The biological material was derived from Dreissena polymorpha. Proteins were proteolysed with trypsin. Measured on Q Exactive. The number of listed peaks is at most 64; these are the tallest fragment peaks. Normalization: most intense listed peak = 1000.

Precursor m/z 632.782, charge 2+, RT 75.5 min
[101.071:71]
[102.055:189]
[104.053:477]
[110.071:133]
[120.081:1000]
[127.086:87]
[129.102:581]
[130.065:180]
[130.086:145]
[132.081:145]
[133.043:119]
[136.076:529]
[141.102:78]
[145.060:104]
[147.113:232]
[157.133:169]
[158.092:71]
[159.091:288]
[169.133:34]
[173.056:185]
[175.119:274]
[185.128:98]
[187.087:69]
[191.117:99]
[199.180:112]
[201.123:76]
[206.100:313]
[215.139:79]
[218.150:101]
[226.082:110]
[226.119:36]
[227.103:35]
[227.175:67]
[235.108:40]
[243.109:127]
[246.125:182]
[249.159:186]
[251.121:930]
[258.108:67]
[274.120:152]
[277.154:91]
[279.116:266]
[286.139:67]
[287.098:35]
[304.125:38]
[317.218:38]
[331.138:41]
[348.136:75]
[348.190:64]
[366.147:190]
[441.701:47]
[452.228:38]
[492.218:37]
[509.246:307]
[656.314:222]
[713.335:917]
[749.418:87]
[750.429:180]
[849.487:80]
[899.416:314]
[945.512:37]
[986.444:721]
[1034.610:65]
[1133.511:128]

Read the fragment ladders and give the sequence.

Precursor at m/z 632.782 and 2+, hence neutral mass 1263.549 Da.

y series, C-terminal end first, starting from the mass of water plus a proton (19.018):
y1 175.119: +156.101 = R
y 452.228: +277.109 = possibly N + Y
y 509.246: +57.018 = G
y 656.314: +147.068 = F
y 713.335: +57.021 = G
y 899.416: +186.081 = W
y 986.444: +87.028 = S
y 1133.511: +147.067 = F
What is left from the last y ion to MH+: 131.05 = M

From the N-terminus, the b series, with one proton (1.007) as its origin:
b2 279.116: +278.109 = possibly D + Y, or F + M
b3 366.147: +87.031 = S

Sequence with mass gaps: MFSWGFG[277.109]R.

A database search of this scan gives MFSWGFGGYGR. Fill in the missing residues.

277.109: GYG, 277.106 by calculation
Its calculated mass is 1263.550 Da, and the precursor gives 1263.549.

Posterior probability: 99%
Matched peaks: 175.119 y1, 452.228 y4, 509.246 y5, 656.314 y6, 713.335 y7, 899.416 y8, 986.444 y9, 1133.511 y10, 279.116 b2, 366.147 b3, 158.092 y1-NH3, 492.218 y5-NH3, 441.701 y8-NH3²⁺, 348.136 b3-H2O, 251.121 a2, 235.108 internal-FS, 246.125 internal-SW-CO, 274.120 internal-SW, 331.138 internal-SWG, 104.053 M immonium, 120.081 F immonium, 136.076 Y immonium, 159.091 W immonium